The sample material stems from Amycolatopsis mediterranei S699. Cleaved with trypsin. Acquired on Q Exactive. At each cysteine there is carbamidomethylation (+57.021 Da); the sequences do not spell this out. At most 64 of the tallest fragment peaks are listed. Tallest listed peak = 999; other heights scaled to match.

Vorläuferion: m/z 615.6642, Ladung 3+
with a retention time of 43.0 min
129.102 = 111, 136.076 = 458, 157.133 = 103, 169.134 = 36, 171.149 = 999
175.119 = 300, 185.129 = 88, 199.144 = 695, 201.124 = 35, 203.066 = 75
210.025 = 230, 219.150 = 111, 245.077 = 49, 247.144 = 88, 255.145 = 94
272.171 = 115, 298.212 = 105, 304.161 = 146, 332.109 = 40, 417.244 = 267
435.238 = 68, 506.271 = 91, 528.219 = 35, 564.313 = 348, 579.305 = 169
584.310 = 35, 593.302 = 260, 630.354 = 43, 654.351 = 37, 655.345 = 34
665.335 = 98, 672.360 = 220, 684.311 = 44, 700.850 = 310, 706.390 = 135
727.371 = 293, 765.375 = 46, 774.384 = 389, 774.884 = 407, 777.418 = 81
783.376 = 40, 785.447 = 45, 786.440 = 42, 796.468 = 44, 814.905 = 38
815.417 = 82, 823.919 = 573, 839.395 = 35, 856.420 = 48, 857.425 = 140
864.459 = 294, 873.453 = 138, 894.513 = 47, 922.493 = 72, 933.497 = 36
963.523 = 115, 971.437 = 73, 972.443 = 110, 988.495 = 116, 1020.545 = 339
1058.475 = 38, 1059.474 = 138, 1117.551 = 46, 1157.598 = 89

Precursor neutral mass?
Result 1843.971 Da; calc: (m/z − 1.00728) × 3.

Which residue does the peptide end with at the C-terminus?
The residue is arginine (R).

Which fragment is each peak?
[(175.119, "y1"), (272.171, "y2"), (435.238, "y3"), (506.271, "y4"), (593.302, "y5"), (706.390, "y6"), (777.418, "y7"), (864.459, "y8"), (963.523, "y9"), (1020.545, "y10"), (1157.598, "y11"), (579.305, "y11 2+"), (665.335, "y13 2+"), (700.850, "y14 2+"), (774.384, "y15 2+"), (823.919, "y16 2+"), (873.453, "y17 2+"), (199.144, "b2"), (298.212, "b3"), (255.145, "y2-NH3"), (765.375, "y15-H2O 2+"), (814.905, "y16-H2O 2+"), (171.149, "a2"), (157.133, "int. AL-CO"), (185.129, "int. AL"), (201.124, "int. LS"), (219.150, "int. VF-CO"), (247.144, "int. VF"), (136.076, "imm(Y)"), (774.884, "y15 2+ isotope")]

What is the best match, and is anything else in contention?
VVVFAGDHGVSALSAYPR (fairly confident, 90%)
Probable co-eluting peptide: KLEETALSDEYFIER [z=3] - y2 304.161, y3 417.244, y4 564.313, b6 672.360, y5 727.371, y6 856.420, y8 1058.475